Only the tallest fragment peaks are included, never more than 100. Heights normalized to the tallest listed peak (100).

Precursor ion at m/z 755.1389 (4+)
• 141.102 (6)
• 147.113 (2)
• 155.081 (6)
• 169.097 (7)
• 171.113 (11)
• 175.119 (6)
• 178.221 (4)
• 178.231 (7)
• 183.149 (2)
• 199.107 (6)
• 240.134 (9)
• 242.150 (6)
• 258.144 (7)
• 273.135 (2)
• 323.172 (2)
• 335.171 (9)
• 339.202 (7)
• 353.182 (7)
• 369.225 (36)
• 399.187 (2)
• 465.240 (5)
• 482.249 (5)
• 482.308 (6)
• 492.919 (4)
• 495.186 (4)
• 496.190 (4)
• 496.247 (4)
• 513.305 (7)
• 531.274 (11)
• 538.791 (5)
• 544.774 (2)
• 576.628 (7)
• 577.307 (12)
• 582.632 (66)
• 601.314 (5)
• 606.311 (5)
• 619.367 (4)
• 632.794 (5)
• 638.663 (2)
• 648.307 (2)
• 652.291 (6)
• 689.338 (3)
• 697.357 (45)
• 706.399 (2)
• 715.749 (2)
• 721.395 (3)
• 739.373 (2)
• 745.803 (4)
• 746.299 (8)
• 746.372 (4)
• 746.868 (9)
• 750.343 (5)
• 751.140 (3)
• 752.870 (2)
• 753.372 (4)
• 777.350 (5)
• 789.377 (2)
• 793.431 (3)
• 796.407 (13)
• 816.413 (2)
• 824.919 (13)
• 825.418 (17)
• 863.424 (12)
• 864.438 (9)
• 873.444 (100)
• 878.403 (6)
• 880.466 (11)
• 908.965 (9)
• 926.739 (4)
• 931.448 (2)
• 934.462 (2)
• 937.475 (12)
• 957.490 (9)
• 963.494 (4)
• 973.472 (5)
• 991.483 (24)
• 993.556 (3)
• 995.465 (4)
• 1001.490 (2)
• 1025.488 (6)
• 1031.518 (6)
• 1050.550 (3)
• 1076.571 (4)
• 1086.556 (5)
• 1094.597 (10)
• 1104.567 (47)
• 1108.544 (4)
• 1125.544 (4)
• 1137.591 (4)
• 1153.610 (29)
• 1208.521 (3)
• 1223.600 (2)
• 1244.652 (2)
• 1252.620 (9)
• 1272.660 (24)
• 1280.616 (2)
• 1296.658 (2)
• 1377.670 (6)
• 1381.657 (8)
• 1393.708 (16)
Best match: LGAPN(deam)GHETLLPAPGPTPSDTLSSSHLPPR
Match probability: 0.95
Modifications: deamidation on N5
Formula: C132H209N37O44
Precursor mass error: +0.4 ppm
Intensity explained: 68%
From protein: RNA polymerase II elongation factor ELL (Ell, O08856)
Location: 345-374
Precursor neutral mass: 3016.526 Da
Residues the ladder does not order: L1-G2, N5-H7, P16-T17, S19-D20
Peak annotations:
  141.102 int(AP-CO)
  155.081 int(PG)
  169.097 int(AP)
  171.113 b_2
  175.119 y_1
  199.107 int(PT)
  242.150 b_3
  323.172 int(PAPG)
  339.202 b_4
  353.182 int(PGPT)
  369.225 y_3
  465.240 y_13+++
  482.308 y_4
  496.247 b_10++
  531.274 y_15+++
  538.791 y_10-H2O++
  582.632 y_17+++
  601.314 b_12++
  606.311 y_18+++
  619.367 y_5
  638.663 y_19+++
  648.307 b_7
  697.357 y_13++
  706.399 y_6
  739.373 y_14-NH3++
  777.350 b_8
  793.431 y_7
  796.407 y_15++
  824.919 y_16++
  825.418 y_16++ 13C
  864.438 y_17-H2O++
  873.444 y_17++
  878.403 b_9
  880.466 y_8
  908.965 y_18++
  957.490 y_19++
  963.494 a_10
  973.472 b_10-H2O
  991.483 b_10
  993.556 y_9
  1076.571 a_11
  1086.556 b_11-H2O
  1094.597 y_10
  1104.567 b_11
  1272.660 b_13
  1296.658 y_12
  1393.708 y_13

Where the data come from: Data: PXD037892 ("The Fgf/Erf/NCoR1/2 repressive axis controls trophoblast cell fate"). The sample is from Mus musculus. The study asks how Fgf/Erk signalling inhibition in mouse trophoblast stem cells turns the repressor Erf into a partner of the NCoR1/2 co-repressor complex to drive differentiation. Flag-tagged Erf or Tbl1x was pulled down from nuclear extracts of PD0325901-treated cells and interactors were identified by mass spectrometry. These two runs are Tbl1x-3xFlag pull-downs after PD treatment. Conditions of this sample: strain: TSGFP trophoblast stem cell line; material: trophoblast stem cells; genotype: Tbl1x-3xFlag overexpression; treatment: PD0325901; dose: 3 µM; extract: anti-FLAG co-immunoprecipitation of nuclear extract, on-bead digest; method: Orbitrap Fusion Lumos. Cleavage enzyme: trypsin. Fragmented using HCD.